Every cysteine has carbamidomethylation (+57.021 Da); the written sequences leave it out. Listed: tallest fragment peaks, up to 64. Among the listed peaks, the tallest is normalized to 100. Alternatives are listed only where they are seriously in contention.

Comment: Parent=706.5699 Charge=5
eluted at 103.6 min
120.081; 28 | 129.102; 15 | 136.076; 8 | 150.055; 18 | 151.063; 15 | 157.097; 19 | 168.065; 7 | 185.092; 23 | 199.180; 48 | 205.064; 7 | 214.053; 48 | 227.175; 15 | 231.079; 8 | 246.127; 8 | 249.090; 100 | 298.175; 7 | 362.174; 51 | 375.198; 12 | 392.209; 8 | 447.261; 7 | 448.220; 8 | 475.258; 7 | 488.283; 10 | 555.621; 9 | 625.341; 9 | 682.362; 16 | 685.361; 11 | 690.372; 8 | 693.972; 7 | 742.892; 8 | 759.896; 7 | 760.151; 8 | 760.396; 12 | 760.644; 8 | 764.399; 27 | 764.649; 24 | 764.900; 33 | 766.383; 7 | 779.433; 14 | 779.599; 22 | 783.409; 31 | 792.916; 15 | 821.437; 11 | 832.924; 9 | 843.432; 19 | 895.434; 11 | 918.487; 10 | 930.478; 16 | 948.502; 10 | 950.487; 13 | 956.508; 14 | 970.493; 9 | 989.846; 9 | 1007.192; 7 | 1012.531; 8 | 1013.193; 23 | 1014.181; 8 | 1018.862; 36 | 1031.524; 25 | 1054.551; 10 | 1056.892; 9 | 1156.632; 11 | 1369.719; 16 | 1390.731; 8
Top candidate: TM[Oxidation]LISTNGSIIRLVDAYHGTPLQTFTGHLNNK
Reliability: 0.90
Alternative assignments: none in contention
PTMs: oxidation on M2; Theoretical neutral mass: 3527.8195 Da; Matched intensity: 58%; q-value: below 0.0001; Protein: WD repeat-containing protein 82 (LOC113501566, A0A7E5WCY0); Residues: 209-240; Neutral mass: 3527.813 Da; Order taken from the database: T1-M2, T6-Y17, G19-T20, P21-Q23, N30-K32
Labelled peaks: y3 375.20, y4 488.28, y5 625.34, y6 682.36, y7 783.41, y7(2+) 392.21, y8 930.48, y9 1031.52, y12 1369.72, y12(2+) 685.36, y14(2+) 764.40, y15(2+) 832.92, y15(3+) 555.62, y27(3+) 989.85, y28(3+) 1018.86, b2 249.09, b3 362.17, b4 475.26, y1-18 129.10, y7-17 766.38, b2-64 185.09, b2-18 231.08, b3-64 298.18, a4 447.26, LI-28 internal 199.18, LI internal 227.18, immonium F 120.08, immonium Y 136.08, y14(2+) M+1 764.90

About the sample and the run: Sample from Trichoplusia ni. Conditions of this sample: strain: High Five cells; material: purified recombinant human UBR4/KCMF1/CALM1 complex with copurified insect proteins; extract: HisTrap affinity and size-exclusion purification. The digestion used trypsin. Spectra were recorded on Orbitrap Exploris 480 using HCD fragmentation.